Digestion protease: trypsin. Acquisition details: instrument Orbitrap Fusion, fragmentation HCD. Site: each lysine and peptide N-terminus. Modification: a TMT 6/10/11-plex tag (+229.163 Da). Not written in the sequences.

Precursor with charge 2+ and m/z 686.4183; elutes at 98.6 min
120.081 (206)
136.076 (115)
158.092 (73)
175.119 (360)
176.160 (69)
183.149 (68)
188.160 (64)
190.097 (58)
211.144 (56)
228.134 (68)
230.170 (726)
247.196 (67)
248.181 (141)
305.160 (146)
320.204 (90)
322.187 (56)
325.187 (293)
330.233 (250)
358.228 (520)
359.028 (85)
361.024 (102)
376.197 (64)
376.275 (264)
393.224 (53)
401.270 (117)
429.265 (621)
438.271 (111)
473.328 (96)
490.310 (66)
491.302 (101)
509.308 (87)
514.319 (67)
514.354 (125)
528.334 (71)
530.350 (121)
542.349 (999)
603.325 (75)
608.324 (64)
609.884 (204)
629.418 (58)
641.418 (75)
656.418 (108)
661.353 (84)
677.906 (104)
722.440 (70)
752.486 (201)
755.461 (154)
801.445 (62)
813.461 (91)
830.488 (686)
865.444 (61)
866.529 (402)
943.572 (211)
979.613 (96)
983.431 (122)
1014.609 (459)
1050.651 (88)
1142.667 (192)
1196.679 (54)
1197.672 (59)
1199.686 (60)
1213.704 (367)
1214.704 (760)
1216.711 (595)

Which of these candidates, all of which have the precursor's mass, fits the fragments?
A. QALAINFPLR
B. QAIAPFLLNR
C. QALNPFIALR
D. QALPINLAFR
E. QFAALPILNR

Option D, QALPINLAFR.

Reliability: 99%
Fragment ions:
| m/z | ion |
|---|---|
| 120.081 | imm F |
| 158.092 | y1-NH3 |
| 175.119 | y1 |
| 183.149 | int(LP-CO) |
| 211.144 | int(LP) |
| 228.134 | int(IN) |
| 230.170 | intact tag |
| 305.160 | y2-NH3 |
| 322.187 | y2 |
| 325.187 | int(PIN) |
| 330.233 | a1 |
| 358.228 | b1 |
| 376.197 | y3-NH3 |
| 393.224 | y3 |
| 401.270 | a2 |
| 429.265 | b2 |
| 438.271 | int(LPIN) |
| 509.308 | int(PINLA) |
| 514.354 | a3 |
| 542.349 | b3 |
| 603.325 | y5-NH3 |
| 677.906 | precursor-NH3^2+ |
| 752.486 | b5 |
| 813.461 | y7-NH3 |
| 830.488 | y7 |
| 866.529 | b6 |
| 943.572 | y8 |
| 979.613 | b7 |
| 1014.609 | y9 |
| 1050.651 | b8 |